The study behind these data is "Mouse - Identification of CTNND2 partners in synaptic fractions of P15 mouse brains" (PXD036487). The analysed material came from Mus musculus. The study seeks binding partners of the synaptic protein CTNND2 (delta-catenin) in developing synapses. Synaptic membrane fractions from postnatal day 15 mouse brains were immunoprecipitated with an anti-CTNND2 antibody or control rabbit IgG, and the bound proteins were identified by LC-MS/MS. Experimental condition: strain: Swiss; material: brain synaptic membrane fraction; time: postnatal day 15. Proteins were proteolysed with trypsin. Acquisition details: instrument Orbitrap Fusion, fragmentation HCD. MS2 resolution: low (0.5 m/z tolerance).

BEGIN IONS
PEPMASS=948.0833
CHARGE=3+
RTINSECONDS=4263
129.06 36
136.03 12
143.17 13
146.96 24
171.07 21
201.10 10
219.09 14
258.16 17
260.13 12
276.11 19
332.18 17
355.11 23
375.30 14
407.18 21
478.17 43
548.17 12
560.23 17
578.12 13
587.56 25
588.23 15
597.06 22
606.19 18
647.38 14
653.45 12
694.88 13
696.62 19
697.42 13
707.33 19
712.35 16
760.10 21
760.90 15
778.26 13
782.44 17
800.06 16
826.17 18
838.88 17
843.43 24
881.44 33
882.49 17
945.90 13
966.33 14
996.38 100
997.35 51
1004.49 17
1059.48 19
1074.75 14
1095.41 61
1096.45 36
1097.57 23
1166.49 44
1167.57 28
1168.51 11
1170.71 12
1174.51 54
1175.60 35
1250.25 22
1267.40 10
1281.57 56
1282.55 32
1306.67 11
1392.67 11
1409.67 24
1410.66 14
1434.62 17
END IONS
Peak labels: y1-H2O at 129.06 | y1 at 146.96 | b2 at 171.07 | y2-H2O at 258.16 | y2 at 276.11 | y3 at 407.18 | y4 at 478.17 | y10^2+ at 548.17 | y5-H2O or b11^2+ at 588.23 | y5 at 606.19 | b12^2+ at 653.45 | y6 at 707.33 | b7 at 712.35 | y7 at 778.26 | b15^2+ at 838.88 | b8 at 843.43 | y8 at 881.44 | y8 M+1 at 882.49 | y9 at 996.38 | y9 M+1 at 997.35 | b10 at 1059.48 | y10 at 1095.41 | y10 M+1 at 1096.45 | y11 at 1166.49 | y11 M+1 at 1167.57 | b11 at 1174.51 | b11 M+1 at 1175.60 | y12 at 1281.57 | y12 M+1 at 1282.55 | y13 at 1409.67 | y13 M+1 at 1410.66
Rank 1: AVIKNADMSEDMQQDAVDCATQAMEK - confident
Calculated monoisotopic mass: 2841.2289 Da | Precursor error: -0.3 ppm | Share of listed intensity explained: 64% | Bonds covered: 19 of 25 | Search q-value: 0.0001 | From protein: Dynein light chain 2, cytoplasmic (Dynll2, Q9D0M5) | Organism: Mus musculus | Precursor neutral mass: 2841.228 Da | Order not fixed by the main ion series: A1-V2, I3-D7, S9-E10